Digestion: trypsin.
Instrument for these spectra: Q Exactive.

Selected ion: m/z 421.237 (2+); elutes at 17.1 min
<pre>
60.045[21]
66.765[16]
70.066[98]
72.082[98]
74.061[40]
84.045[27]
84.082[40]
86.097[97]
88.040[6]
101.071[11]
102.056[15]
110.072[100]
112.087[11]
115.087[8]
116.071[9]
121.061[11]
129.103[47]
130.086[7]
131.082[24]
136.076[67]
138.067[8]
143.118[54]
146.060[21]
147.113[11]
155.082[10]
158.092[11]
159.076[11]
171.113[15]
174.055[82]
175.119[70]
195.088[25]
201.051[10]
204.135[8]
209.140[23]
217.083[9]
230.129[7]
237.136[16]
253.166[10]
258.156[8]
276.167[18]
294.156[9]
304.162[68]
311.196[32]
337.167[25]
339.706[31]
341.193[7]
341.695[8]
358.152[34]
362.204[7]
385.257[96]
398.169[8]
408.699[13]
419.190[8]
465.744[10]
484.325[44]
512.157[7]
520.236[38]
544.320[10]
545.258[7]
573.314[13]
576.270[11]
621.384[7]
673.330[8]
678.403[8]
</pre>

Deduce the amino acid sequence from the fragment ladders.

The neutral mass calculated from the precursor m/z 421.237 and charge 2+ is 840.459 Da.

y ions, from the C-terminus, starting at water plus a proton (19.018):
y1 175.119: +156.101 = R
y3 385.257: +210.138 = possibly L/I + P (order not shown)
y4 484.325: +99.068 = V
y5 621.384: +137.059 = H
y6 678.403: +57.019 = G
Going from the last y ion to the whole peptide (MH+): 163.06 = Y

Reading, N- to C-terminus: YGHV{210.138}R (unresolved stretches are given as masses).

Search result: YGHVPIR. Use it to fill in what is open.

- PI: calculated 210.137, observed 210.138
Peptide mass: 840.461 Da (calculated).

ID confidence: 99%
Annotated peaks: 175.119 -> y1; 385.257 -> y3; 484.325 -> y4; 621.384 -> y5; 311.196 -> y5(2+); 678.403 -> y6; 339.706 -> y6(2+); 358.152 -> b3; 158.092 -> y1-NH3; 195.088 -> int GH; 209.140 -> int HV-CO; 237.136 -> int HV; 294.156 -> int GHV; 70.066 -> imm(P); 72.082 -> imm(V); 86.097 -> imm(L/I); 110.072 -> imm(H); 112.087 -> imm(R-NH3); 136.076 -> imm(Y)